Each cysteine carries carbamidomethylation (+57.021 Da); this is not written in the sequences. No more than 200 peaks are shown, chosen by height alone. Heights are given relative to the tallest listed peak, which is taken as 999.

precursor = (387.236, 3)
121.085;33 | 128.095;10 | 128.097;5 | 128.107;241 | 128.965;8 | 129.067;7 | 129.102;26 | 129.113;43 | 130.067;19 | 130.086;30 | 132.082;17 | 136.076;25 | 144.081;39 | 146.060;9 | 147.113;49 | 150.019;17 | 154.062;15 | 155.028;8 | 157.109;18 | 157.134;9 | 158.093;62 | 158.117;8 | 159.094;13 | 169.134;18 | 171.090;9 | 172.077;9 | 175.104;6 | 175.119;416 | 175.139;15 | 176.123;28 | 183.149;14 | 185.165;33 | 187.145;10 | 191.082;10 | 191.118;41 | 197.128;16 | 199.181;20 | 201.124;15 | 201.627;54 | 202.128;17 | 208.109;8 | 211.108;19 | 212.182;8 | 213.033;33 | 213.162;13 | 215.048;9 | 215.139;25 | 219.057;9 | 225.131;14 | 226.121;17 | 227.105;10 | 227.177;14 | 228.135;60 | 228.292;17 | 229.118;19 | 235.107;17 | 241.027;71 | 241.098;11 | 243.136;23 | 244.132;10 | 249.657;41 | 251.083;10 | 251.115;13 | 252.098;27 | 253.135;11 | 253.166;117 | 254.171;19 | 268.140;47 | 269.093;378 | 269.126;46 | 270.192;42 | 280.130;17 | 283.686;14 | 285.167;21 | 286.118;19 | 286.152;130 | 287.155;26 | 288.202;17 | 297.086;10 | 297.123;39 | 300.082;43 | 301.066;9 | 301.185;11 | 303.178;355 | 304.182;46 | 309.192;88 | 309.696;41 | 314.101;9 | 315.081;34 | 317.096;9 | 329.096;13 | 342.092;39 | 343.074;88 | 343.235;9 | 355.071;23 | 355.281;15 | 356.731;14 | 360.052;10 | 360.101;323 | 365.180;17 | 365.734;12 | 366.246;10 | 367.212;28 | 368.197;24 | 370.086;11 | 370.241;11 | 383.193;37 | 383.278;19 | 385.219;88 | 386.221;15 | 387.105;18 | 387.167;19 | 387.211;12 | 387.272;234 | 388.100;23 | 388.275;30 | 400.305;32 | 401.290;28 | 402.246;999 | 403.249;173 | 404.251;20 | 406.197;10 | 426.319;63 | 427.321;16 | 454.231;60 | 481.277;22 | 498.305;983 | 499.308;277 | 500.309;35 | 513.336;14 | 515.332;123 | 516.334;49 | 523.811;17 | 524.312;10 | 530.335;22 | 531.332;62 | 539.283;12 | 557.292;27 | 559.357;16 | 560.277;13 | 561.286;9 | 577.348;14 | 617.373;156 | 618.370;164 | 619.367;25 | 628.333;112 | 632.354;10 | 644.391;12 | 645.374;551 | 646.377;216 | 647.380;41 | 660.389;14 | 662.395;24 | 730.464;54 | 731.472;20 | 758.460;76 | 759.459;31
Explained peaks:
175.119  y1
303.178  y2
402.246  y3
201.627  y3++
515.332  y4
662.395  y5
523.811  y8++
270.192  b2
383.278  b3
498.305  b4
249.657  b4++
645.374  b5
758.460  b6
157.109  y1-H2O
158.093  y1-NH3
285.167  y2-H2O
286.152  y2-NH3
385.219  y3-NH3
253.166  b2-NH3
366.246  b3-NH3
481.277  b4-NH3
355.281  a3
730.464  a6
185.165  internal IV-CO
201.124  internal ID-CO
213.162  internal IV
228.135  internal VQ
229.118  internal ID
129.113  imm(R)
176.123  y1 13C
202.128  y3++ 13C
254.171  b2-NH3 13C
287.155  y2-NH3 13C
304.182  y2 13C
386.221  y3-NH3 13C
403.249  y3 13C
404.251  y3 13C2
499.308  b4 13C
500.309  b4 13C2
516.334  y4 13C
524.312  y8++ 13C
646.377  b5 13C
647.380  b5 13C2
731.472  a6 13C
759.459  b6 13C
Putative peptide: IRIDFIVQR
Confidence in the match: secure
Molecular formula: C53H90N16O13 | Share of listed intensity explained: 59% | Bond coverage: 8 of 8 | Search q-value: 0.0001 | Observed mass: 1158.686 Da | Order taken from the database: none

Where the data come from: The sample comes from Bombyx mori. Sample details: material: whole animal; time: egg, freshly laid (white); stage: egg. The digesting enzyme was trypsin. Measured on Orbitrap Exploris 480 (HCD).